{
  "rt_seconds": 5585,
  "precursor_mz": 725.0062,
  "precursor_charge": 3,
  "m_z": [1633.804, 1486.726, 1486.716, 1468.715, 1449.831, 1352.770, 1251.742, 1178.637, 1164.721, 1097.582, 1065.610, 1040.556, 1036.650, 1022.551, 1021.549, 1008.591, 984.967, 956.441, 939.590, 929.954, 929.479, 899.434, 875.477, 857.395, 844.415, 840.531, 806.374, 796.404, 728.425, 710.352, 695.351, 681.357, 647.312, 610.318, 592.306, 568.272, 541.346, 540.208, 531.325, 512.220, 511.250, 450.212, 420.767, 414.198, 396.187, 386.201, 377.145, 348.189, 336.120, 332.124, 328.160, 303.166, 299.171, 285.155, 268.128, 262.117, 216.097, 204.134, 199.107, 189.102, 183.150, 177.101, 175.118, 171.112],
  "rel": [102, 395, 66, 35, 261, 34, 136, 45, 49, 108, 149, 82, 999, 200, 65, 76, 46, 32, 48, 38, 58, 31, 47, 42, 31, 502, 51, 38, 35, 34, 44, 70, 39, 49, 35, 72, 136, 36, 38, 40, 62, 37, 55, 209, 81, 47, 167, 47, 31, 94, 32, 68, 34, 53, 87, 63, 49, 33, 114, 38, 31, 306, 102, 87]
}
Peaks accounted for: 204.134 is y2, 348.189 is y4, 511.250 is y5, 568.272 is y6, 681.357 is y7, 695.351 is y14²⁺, 1486.726 is y15, 1633.804 is y16, 956.441 is y18²⁺, 984.967 is y19²⁺, 262.117 is b2, 377.145 is b3, 540.208 is b4, 1468.715 is y15-H2O, 177.101 is a1, 216.097 is internal GTG, 336.120 is internal GDY, 414.198 is internal QDIG, 450.212 is internal PGTGH
Possible sequences:
1) [+57.0215]-FGDYFPGTGHIQDIGYGSGK - 0.85
Bonds covered: 11 of 19
Precursor neutral mass: 2171.997 Da
Residues whose order the peaks leave open: G7-D13, G17-S18, G19-K20

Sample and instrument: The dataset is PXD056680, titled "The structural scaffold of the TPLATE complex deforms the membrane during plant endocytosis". The sample was sourced from Arabidopsis thaliana. Protease: trypsin. Fragmentation mode: HCD.